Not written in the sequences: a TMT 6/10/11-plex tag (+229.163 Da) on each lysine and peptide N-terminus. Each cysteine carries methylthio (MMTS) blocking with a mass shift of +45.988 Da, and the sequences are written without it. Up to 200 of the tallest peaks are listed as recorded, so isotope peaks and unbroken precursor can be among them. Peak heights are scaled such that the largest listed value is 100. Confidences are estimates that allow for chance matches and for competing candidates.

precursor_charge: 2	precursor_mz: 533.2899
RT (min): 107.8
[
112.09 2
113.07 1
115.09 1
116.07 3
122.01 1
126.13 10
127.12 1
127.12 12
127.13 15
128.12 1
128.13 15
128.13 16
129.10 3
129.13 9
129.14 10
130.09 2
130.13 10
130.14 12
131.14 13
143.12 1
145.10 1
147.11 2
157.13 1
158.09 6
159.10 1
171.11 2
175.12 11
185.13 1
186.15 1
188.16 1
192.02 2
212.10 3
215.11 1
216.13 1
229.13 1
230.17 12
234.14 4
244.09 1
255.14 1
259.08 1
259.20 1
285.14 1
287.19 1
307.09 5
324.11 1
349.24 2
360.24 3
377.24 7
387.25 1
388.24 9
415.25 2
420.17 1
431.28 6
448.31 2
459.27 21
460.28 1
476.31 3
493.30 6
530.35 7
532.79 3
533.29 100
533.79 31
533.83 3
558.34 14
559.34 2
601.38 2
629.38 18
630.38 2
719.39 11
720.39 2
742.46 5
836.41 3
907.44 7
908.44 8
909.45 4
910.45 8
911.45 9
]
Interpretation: GTAVAICR - firm
PTMs: only the fixed ones
Calculated mass: 1064.5674 Da
Precursor mass error: -2.0 ppm
Backbone bonds with an ion: 7 of 7
Precursor neutral mass: 1064.565 Da
Stretches of unproven order: none
Peak identities:
- y1, 175.12
- y2, 324.11
- b1, 287.19
- b2, 388.24
- b3, 459.27
- b4, 558.34
- b5, 629.38
- b6, 742.46
- y1-NH3, 158.09
- y2-NH3, 307.09
- y3-NH3, 420.17
- a1, 259.20
- a2, 360.24
- a3, 431.28
- a4, 530.35
- a5, 601.38
- prec++, 533.29
- AV-CO internal, 143.12
- AI-CO internal, 157.13
- AV internal, 171.11
- AI internal, 185.13
- imm. R-NH3, 112.09
- whole tag, 230.17
- reporter ion, 126.13
- reporter ion, 127.12
- reporter ion, 127.12
- reporter ion, 127.13
- reporter ion, 128.12
- reporter ion, 128.13
- reporter ion, 128.13
- reporter ion, 129.13
- reporter ion, 129.14
- reporter ion, 130.13
- reporter ion, 130.14
- reporter ion, 131.14
- b3 isotope, 460.28
- prec++ isotope, 533.79
- b4 isotope, 559.34
- b5 isotope, 630.38

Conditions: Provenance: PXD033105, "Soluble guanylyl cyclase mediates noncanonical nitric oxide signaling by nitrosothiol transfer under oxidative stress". Organisms in this study: Mus musculus and Rattus norvegicus. Proteins were digested with trypsin. Mass spectrometer used: Q Exactive HF.